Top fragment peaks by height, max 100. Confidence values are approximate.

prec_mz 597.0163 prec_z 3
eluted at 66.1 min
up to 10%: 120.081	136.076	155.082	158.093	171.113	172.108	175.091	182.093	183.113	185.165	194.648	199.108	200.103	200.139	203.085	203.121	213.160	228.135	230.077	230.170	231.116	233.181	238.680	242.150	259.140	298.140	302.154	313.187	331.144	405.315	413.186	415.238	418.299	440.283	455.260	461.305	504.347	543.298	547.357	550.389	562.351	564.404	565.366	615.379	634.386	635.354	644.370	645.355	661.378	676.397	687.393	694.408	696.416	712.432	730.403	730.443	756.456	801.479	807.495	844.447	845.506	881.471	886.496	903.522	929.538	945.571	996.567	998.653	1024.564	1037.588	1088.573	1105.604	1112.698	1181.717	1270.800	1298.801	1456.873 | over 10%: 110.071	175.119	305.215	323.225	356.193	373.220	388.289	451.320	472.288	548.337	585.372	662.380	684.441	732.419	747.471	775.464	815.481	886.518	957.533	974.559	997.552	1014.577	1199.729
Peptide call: K[+304.2071]DNIQAMVIVPTR (prob. 95%)
Mods: a TMTpro tag on K1
Elemental formula: C72[13C]7H138N20[15N]2O22S
Calculated monoisotopic mass: 1788.0252 Da
Error: +1.0 ppm
Backbone bonds with an ion: 10 of 12
Protein: Probable ATP-dependent RNA helicase DDX6 (Ddx6, D3ZD73)
Location: 162-174
Species: Rattus norvegicus
Neutral mass: 1788.027 Da
Explained peaks: y1-NH3 at 158.093, internal PT-CO at 171.113, internal QA-CO at 172.108, internal AM-CO at 175.091, y1 at 175.119, internal VI-CO at 185.165, internal PT at 199.108, internal QA at 200.103, internal AM at 203.085, internal MV-CO at 203.121, internal VI at 213.160, y4-NH3²⁺ at 228.135, internal DN at 230.077, internal MV at 231.116, internal IQ at 242.150, y2-NH3 at 259.140, internal AMV at 302.154, whole tag at 305.215, internal IQA at 313.187, internal QAM at 331.144, y3-NH3 at 356.193, y3 at 373.220, a1 at 405.315, internal AMVI at 415.238, y4-NH3 at 455.260, y4 at 472.288, b2 at 548.337, y5 at 585.372, a3 at 634.386, b3-H2O at 644.370, b3-NH3 at 645.355, b3 at 662.380, y6 at 684.441, a4 at 747.471, b4 at 775.464, y7 at 815.481, b5-NH3 at 886.496, y8 at 886.518, b5 at 903.522, b6-NH3 at 957.533, b6 at 974.559, y9-H2O at 996.567, y9-NH3 at 997.552, y9 at 1014.577, b7-NH3 at 1088.573, b7 at 1105.604

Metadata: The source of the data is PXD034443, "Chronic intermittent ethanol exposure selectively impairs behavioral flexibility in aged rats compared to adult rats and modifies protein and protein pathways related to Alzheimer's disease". The material is from Rattus norvegicus. Conditions of this sample: material: hippocampus; time: young adult (8 weeks old at start); tmt mix: ethanol gavage and water gavage rats; fraction: 3. Digestion was done with trypsin. These spectra were measured on Q Exactive HF.